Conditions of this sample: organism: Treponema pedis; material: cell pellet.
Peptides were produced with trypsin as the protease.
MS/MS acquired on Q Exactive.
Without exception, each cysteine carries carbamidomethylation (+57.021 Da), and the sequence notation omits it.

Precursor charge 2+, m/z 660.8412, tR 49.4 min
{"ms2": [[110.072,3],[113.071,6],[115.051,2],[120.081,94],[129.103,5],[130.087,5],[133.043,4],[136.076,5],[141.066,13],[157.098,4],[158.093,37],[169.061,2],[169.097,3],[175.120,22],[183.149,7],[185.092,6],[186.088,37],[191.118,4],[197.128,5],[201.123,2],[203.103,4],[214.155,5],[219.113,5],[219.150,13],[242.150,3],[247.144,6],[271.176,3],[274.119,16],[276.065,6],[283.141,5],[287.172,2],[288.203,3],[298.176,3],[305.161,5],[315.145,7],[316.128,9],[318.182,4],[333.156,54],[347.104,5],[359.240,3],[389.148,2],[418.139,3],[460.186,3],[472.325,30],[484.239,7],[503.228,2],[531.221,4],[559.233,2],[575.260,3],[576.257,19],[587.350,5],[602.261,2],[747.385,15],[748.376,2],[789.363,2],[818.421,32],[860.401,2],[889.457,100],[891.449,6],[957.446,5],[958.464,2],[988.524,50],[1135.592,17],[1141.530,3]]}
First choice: NAFVAACDLALR, 0.99
Modifications: only the fixed ones; Chemical formula: C57H93N17O17S; Precursor error: +1.7 ppm; Explained intensity: 78%; Backbone bonds with an ion: 10 of 11; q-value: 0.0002; Observed mass: 1319.668 Da
Peaks accounted for:
175.12,y1
288.20,y2
359.24,y3
472.33,y4
587.35,y5
747.39,y6
818.42,y7
889.46,y8
988.52,y9
1135.59,y10
186.09,b2
333.16,b3
271.18,y2-NH3
169.06,b2-NH3
315.15,b3-H2O
316.13,b3-NH3
158.09,a2
305.16,a3
191.12,internal AF-CO
219.11,internal AF
219.15,internal FV-CO
242.15,internal VAA
247.14,internal FV
276.07,internal CD
318.18,internal AFV
347.10,internal ACD
389.15,internal CDL
418.14,internal AACD
460.19,internal ACDL
120.08,imm(F)
133.04,imm(C(cam))